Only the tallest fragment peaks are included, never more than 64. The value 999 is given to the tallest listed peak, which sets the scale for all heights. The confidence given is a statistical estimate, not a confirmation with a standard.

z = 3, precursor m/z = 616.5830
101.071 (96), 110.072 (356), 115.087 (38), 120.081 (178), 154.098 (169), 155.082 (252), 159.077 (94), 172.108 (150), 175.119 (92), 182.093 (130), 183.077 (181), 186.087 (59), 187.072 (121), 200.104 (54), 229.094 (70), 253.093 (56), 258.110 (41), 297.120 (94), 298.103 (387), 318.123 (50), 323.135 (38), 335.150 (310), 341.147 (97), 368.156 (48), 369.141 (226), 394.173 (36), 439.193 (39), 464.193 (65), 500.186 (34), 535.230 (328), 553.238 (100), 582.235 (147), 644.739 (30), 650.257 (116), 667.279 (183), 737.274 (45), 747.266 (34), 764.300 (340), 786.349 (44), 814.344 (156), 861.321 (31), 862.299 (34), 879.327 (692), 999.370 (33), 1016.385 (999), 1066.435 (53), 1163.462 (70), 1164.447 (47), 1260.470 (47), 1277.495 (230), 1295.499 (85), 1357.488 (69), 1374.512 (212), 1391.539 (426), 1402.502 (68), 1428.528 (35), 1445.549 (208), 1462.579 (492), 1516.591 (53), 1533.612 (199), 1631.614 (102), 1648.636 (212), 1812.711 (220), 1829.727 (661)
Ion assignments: 175.119 y1 +R, 335.150 y2 +C(+57.02), 464.193 y3 +E, 535.230 y4 +A, 650.257 y5 +D, 764.300 y6 +N, 879.327 y7 +D, 1016.385 y8 +H, 1163.462 y9 +F, 582.235 y9 2+, 1277.495 y10 +N, 1391.539 y11 +N, 1462.579 y12 +A, 1533.612 y13 +A, 1648.636 y14 +D, 200.104 b2 +QA, 318.123 y2-NH3, 747.266 y6-NH3, 861.321 y7-H2O, 862.299 y7-NH3, 500.186 y8-NH3 2+, 1260.470 y10-NH3, 1374.512 y11-NH3, 1445.549 y12-NH3, 1516.591 y13-NH3, 1631.614 y14-NH3, 182.093 b2-H2O, 183.077 b2-NH3, 297.120 b3-H2O, 298.103 b3-NH3, 368.156 b4-H2O, 369.141 b4-NH3, 439.193 b5-H2O, 553.238 b6-H2O, 667.279 b7-H2O, 814.344 b8-H2O, 1066.435 b10-H2O, 1295.499 b12-H2O, 101.071 a1, 172.108 a2, 159.077 internal-AD-CO, 186.087 internal-AN, 187.072 internal-AD, 229.094 internal-NN, 253.093 internal-HD, 258.110 internal-ADA, 110.072 H immonium, 120.081 F immonium
ID: QADAANNFHDNDAEC(+57.02)R
Est. probability: 99%
Formula: C72H106N26O30S
Theoretical neutral mass: 1846.7289 Da
Mass error: -0.9 ppm
Source protein: Variant surface glycoprotein MITAT 1.2 (P26332)
Taxon: Trypanosoma brucei
Measured neutral mass: 1846.727 Da

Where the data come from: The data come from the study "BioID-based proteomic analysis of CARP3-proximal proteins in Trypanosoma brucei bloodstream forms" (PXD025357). organism=Trypanosoma brucei. Experimental condition: material: cells; time: bloodstream form. Enzyme: trypsin. The instrument in this experiment was Q Exactive. Note that fragments of known charge are reported as if singly charged.